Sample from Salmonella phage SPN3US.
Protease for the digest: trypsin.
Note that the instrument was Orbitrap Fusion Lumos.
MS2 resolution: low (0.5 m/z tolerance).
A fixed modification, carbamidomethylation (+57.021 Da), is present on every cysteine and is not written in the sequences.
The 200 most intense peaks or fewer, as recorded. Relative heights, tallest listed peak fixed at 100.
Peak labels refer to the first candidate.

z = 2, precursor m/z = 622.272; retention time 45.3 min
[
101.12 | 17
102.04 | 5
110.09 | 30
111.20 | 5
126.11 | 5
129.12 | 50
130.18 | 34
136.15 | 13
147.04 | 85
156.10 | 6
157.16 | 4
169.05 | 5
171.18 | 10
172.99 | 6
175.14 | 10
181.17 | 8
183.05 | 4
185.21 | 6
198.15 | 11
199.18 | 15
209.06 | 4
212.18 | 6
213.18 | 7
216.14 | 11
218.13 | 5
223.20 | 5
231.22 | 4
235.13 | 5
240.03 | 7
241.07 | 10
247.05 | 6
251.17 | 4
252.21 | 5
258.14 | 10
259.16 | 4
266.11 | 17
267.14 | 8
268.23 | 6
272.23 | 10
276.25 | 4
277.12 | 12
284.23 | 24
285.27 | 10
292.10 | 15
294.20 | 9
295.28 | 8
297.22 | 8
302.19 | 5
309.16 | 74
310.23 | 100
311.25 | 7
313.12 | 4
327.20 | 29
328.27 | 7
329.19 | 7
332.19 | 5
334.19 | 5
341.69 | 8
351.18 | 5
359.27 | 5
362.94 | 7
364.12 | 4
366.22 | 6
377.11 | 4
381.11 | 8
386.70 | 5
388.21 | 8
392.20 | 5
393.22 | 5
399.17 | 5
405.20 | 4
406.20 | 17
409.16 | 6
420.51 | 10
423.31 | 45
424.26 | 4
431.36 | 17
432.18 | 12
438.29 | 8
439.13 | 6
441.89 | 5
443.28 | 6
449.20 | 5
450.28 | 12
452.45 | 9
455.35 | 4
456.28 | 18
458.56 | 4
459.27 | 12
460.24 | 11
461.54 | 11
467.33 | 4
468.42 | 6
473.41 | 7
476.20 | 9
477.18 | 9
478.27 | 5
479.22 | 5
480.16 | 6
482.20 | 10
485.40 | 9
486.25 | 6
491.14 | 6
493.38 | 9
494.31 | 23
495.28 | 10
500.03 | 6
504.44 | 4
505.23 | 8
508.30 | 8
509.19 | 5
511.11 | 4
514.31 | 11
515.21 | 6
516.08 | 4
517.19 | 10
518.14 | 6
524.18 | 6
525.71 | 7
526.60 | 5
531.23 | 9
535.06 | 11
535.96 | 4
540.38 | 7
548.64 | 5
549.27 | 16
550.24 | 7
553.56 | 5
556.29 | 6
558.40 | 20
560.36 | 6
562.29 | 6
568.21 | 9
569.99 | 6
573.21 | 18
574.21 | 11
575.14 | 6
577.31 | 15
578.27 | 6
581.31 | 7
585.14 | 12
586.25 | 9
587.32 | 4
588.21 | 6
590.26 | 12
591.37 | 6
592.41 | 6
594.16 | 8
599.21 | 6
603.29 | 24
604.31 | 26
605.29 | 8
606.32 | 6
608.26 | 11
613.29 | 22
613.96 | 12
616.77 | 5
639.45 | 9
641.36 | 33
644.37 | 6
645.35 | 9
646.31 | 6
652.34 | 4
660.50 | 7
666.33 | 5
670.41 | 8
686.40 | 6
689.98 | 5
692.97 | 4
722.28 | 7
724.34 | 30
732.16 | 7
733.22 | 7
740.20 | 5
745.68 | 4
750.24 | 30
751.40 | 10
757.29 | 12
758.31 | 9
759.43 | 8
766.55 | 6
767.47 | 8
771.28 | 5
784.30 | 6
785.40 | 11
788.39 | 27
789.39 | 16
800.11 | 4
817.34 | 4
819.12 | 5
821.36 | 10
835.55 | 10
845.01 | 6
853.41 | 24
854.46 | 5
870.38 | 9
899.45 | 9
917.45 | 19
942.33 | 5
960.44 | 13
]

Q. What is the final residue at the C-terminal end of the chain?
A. K, that is, lysine.

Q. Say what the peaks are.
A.
mz,ion
147.04,y1 +K
310.23,y2 +Y
423.31,y3 +L
494.31,y4 +A
641.36,y5 +M[Oxidation]
788.39,y6 +M[Oxidation]
917.45,y7 +E
459.27,y7++
199.18,b2 +[Gln->pyro-Glu]-QS
327.20,b3 +Q
456.28,b4 +E
603.29,b5 +M[Oxidation]
750.24,b6 +M[Oxidation]
821.36,b7 +A
129.12,y1-H2O
899.45,y7-H2O
181.17,b2-H2O
309.16,b3-H2O
438.29,b4-H2O
171.18,a2
613.29,prec-H2O++
136.15,immonium Y
424.26,y3 isotope
495.28,y4 isotope
751.40,b6 isotope
789.39,y6 isotope

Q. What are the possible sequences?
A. [Gln->pyro-Glu]-QSQEM[Oxidation]M[Oxidation]ALYK (0.99)

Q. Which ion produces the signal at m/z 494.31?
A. m/z 494.31 is labelled y4, which refers to the last 4 residues (ALYK), charge 1+.

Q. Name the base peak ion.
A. It is y2 at m/z 310.23: the last 2 residues (YK), charge 1+.